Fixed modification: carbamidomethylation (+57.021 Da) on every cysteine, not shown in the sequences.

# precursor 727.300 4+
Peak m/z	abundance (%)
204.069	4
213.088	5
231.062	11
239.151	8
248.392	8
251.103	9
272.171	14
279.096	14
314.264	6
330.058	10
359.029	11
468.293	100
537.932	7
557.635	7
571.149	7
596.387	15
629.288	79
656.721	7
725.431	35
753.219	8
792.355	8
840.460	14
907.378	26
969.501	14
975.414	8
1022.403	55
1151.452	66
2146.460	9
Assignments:
272.17 y2 +PR
468.29 y4 +PV
596.39 y5 +K
725.43 y6 +E
840.46 y7 +D
969.50 y8 +E
629.29 b5
792.36 b6 +Y
907.38 b7 +D
1022.40 b8 +D
1151.45 b9 +E
239.15 b2-NH3
231.06 internal DD
251.10 internal DY-CO
279.10 internal DY
Candidate: VREEDYDDEYDDDDYEDEKPVPR
Match confidence: 0.99
Next best: -
Chemical formula: C122H172N30O53
Theoretical neutral mass: 2905.1686 Da
Intensity explained: 83%
Backbone bonds with an ion: 11 of 22
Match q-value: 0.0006

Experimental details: Digest: trypsin.